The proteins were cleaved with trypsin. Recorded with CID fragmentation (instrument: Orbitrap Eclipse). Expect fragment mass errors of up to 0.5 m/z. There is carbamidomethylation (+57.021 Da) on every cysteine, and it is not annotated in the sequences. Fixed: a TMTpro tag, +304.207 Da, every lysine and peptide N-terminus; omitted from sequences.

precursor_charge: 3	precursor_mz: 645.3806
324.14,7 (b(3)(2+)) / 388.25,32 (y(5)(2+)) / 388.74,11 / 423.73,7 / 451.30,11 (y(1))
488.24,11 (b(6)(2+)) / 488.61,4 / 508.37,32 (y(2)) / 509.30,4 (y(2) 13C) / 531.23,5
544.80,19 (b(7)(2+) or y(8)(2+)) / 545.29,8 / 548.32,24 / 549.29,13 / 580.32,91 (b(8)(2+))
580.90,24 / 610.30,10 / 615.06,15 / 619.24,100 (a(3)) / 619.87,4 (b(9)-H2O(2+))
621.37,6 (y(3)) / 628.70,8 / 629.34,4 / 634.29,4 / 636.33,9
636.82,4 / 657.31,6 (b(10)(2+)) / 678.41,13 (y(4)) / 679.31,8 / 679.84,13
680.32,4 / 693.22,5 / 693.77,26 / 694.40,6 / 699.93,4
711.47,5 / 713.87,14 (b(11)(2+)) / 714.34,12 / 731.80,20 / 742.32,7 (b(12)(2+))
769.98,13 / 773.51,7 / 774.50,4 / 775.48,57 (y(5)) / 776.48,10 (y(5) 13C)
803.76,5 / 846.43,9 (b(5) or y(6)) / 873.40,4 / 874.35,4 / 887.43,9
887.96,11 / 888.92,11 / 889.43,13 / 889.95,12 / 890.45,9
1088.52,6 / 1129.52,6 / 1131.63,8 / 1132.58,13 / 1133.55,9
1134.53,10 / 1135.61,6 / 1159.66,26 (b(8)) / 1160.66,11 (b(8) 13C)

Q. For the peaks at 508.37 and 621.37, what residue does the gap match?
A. gap=113.00; residue=leucine or isoleucine (L/I); residue mass=113.08

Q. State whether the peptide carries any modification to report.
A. Modifications to report: none.

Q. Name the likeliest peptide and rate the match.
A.
1. RADAQEIAPGIGK | 99%